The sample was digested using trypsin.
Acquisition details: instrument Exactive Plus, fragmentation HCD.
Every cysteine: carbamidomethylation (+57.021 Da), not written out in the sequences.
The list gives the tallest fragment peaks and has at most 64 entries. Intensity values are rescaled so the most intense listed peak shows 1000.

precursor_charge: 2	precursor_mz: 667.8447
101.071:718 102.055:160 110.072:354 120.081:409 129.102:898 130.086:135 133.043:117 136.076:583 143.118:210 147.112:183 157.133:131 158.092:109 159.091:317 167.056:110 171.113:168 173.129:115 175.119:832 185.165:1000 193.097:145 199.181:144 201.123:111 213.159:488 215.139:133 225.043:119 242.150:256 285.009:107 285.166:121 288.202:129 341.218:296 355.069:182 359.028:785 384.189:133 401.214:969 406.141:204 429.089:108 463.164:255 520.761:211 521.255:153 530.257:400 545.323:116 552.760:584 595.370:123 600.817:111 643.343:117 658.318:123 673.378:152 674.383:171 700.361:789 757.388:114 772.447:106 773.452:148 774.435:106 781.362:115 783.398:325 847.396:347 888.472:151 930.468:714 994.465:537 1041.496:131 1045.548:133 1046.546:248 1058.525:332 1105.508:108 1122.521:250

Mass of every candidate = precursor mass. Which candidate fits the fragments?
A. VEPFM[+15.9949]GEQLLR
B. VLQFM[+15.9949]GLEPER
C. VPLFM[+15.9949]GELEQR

Chosen: B (VLQFM[+15.9949]GLEPER). Matches among the b and y ions: 2 for A, 10 for B and 1 for C.

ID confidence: very strong
Peak identities:
| m/z | ion |
|---|---|
| 101.071 | immonium Q |
| 102.055 | immonium E |
| 120.081 | immonium F |
| 143.118 | int GL-CO |
| 158.092 | y1-NH3 |
| 171.113 | int GL |
| 175.119 | y1 |
| 185.165 | a2 |
| 213.159 | b2 |
| 242.150 | int LQ |
| 341.218 | b3 |
| 384.189 | y3-NH3 |
| 401.214 | y3 |
| 530.257 | y4 |
| 552.760 | y9-H2O 2+ |
| 643.343 | y5 |
| 700.361 | y6 |
| 783.398 | y7-CH4SO |
| 847.396 | y7 |
| 930.468 | y8-CH4SO |
| 994.465 | y8 |
| 1058.525 | y9-CH4SO |
| 1122.521 | y9 |